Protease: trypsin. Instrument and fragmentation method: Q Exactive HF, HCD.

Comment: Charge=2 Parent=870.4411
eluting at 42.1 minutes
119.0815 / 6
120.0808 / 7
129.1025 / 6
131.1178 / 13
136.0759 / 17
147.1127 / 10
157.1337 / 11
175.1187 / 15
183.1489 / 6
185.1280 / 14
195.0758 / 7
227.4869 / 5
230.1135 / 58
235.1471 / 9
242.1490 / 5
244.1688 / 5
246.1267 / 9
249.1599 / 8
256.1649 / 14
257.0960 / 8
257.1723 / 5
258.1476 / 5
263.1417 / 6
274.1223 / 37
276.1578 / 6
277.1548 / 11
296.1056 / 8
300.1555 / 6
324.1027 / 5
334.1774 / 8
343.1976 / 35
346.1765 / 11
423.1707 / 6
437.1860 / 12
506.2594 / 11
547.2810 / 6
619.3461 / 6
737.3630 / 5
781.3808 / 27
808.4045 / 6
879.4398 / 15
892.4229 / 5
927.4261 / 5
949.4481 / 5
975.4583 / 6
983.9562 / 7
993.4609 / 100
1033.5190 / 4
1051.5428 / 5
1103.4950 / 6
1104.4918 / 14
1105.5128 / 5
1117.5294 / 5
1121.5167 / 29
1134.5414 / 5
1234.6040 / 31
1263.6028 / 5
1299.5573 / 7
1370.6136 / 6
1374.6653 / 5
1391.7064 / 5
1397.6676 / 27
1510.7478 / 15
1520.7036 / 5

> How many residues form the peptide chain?
It contains 15 residues.

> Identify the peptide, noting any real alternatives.
- TQLYLQPDAYGSLDR, 0.90

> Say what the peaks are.
993.4609 [y(9)], 230.1135 [b(2)], 343.1976 [b(3)], 1234.6040 [y(11)], 1121.5167 [y(10)], 781.3808 [y(7)], 1397.6676 [y(12)], 136.0759 [imm Y], 175.1187 [y(1)], 1510.7478 [y(13)], 1104.4918 [y(10)-NH3], 277.1548 [int LY], 506.2594 [b(4)], 249.1599 [int LY-CO], 619.3461 [b(5)], 547.2810 [y(5)], 975.4583 [y(9)-H2O], 242.1490 [int QL]

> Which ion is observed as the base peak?
The peak at m/z 993.4609 belongs to y(9), i.e. the last 9 residues (PDAYGSLDR), charge 1+.

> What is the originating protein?
Protein phosphatase 1 regulatory subunit 13 like (PPP1R13L, F6RNH4), residues 213 to 227.

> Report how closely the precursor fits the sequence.
Error in ppm: +8.6 (calculated m/z 870.4336).